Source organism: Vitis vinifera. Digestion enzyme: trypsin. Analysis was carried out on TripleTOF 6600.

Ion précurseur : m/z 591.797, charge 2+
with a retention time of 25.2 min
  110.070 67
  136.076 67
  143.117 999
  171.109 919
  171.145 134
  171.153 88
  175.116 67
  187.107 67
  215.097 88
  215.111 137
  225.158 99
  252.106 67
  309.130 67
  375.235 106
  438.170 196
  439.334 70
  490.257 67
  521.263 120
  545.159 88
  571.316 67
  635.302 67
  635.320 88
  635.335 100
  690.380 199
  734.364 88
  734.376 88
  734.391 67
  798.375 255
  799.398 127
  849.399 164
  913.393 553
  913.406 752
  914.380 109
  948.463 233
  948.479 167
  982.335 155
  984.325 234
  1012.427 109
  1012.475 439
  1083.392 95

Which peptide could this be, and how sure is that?
AVVDYNNM[+15.9949]LK (99%)

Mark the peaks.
{"immonium Y": 136.076, "a2": 143.117, "b2": 171.109, "int(VD-CO)": 187.107, "int(VD)": 215.097, "y4": 521.263, "y5-CH4SO": 571.316, "y5": 635.320, "y6-CH4SO": 734.376, "y6": 798.375, "y7-CH4SO": 849.399, "y7": 913.406, "y8-CH4SO": 948.479, "y8": 1012.475}
Likely co-fragmented peptide: HNGEPC[+57.0215]DGDVVTDVTR [z=3] - y1 175.116, b2 252.106, b3 309.130, y3 375.235, b4 438.170, y4 490.257, y6 690.380, b9 982.335